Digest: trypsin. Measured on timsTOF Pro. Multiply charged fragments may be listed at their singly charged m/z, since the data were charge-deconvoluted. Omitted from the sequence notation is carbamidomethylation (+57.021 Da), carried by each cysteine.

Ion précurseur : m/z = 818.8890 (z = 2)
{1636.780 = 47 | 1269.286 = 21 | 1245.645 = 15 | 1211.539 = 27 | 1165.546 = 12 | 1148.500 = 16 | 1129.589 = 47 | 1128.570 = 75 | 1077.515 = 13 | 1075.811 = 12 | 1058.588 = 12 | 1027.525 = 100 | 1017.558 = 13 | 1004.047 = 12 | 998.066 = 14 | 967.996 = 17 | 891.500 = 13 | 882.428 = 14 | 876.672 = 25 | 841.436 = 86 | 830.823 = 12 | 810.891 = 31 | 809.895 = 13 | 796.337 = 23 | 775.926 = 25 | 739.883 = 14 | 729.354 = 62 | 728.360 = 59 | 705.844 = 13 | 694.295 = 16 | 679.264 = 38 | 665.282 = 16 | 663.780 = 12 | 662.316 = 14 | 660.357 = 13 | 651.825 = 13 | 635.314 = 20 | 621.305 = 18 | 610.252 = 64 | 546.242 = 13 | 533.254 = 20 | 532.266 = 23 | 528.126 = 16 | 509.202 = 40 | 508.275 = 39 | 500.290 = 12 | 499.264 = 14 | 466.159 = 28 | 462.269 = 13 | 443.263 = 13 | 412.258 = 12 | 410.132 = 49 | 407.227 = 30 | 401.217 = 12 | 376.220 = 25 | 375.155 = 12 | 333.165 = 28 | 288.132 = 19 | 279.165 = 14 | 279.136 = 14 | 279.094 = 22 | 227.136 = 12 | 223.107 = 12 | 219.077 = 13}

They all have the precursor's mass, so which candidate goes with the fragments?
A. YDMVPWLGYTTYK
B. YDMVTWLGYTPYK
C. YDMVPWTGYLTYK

B, namely YDMVTWLGYTPYK.

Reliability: secure
Assignments: y8 (1027.525); y7 (841.436); y9 (1128.570); b5 (610.252); y6 (728.360); b3 (410.132); b4 (509.202); y4 (508.275); y3 (407.227); b6 (796.337); b2 (279.094); precursor-H2O(2+) (809.895); internal-TWL (401.217)